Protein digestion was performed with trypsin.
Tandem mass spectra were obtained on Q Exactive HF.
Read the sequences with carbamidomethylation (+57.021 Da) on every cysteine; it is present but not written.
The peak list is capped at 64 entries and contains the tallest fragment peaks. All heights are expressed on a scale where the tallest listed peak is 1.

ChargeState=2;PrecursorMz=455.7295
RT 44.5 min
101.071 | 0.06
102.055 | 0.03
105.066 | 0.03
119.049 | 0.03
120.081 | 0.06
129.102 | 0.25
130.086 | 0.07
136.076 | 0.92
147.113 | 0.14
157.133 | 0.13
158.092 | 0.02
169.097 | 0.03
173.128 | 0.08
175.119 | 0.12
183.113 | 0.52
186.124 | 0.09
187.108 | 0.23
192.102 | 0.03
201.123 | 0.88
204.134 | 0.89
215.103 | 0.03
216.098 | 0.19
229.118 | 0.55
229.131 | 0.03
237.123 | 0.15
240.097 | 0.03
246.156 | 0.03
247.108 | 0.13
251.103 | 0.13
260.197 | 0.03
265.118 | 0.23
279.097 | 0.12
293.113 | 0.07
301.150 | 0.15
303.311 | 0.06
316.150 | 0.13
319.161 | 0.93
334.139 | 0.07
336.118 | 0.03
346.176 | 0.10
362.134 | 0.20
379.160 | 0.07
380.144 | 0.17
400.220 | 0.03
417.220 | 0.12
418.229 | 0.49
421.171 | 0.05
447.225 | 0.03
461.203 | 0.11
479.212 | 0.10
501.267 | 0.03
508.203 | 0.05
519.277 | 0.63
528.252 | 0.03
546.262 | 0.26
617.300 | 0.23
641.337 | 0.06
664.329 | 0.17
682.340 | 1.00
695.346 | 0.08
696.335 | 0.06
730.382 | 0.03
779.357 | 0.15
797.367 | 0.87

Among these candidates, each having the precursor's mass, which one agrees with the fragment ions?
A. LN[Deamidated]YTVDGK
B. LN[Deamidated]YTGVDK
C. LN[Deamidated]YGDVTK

Selected: A, LN[Deamidated]YTVDGK.

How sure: 99%
Identified fragments: 129.10: y1-H2O, 130.09: y1-NH3, 136.08: imm(Y), 147.11: y1, 186.12: y2-H2O, 187.11: y2-NH3, 201.12: a2, 204.13: y2, 215.10: VD internal, 229.12: b2, 237.12: YT-CO internal, 247.11: YT-H2O internal, 251.10: N[Deamidated]Y-CO internal, 265.12: YT internal, 279.10: N[Deamidated]Y internal, 301.15: y3-H2O, 316.15: TVD internal, 319.16: y3, 362.13: N[Deamidated]YT-H2O internal, 380.14: N[Deamidated]YT internal, 400.22: y4-H2O, 418.23: y4, 479.21: N[Deamidated]YTV internal, 501.27: y5-H2O, 519.28: y5, 664.33: y6-H2O, 682.34: y6, 779.36: y7-H2O, 797.37: y7